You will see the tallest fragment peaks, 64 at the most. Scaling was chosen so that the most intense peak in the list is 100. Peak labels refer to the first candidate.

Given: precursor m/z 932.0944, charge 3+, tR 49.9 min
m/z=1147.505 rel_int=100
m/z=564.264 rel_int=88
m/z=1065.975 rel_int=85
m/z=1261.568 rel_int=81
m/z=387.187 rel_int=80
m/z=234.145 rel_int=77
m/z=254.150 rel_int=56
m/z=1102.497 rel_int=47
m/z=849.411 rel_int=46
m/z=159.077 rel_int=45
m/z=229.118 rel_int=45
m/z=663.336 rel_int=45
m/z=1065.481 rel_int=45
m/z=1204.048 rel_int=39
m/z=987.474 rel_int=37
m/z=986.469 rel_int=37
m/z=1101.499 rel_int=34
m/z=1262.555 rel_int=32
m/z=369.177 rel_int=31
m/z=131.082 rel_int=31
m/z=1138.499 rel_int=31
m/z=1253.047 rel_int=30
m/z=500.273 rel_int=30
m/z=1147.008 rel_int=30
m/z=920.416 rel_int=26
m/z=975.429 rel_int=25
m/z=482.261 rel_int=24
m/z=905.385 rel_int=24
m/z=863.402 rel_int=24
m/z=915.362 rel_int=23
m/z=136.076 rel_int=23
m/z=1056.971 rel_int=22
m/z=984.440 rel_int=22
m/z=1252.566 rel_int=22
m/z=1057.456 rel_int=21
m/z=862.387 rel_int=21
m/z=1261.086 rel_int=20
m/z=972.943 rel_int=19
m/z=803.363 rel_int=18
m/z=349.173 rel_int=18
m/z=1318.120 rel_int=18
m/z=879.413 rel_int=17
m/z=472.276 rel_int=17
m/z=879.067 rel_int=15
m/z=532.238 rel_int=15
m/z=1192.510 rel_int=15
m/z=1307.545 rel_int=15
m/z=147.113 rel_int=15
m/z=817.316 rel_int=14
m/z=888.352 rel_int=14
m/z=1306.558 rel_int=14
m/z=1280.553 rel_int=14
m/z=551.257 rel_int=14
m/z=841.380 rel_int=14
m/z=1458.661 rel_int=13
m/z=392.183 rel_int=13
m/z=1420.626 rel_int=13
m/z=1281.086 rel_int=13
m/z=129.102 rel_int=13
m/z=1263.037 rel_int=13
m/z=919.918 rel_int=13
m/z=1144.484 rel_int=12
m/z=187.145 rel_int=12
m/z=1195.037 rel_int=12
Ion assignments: no ion series assigned
Putative peptide: no peptide assigned

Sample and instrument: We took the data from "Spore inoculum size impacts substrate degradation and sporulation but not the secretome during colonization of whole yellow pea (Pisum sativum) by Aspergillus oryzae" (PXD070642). Species listed for the study: Lathyrus oleraceus and Aspergillus oryzae RIB40. Experimental condition: material: aqueous extract of colonized pea; time: 7 days; medium: whole yellow pea (solid-state fermentation). The digesting enzyme was trypsin. Spectra from Orbitrap Exploris 480.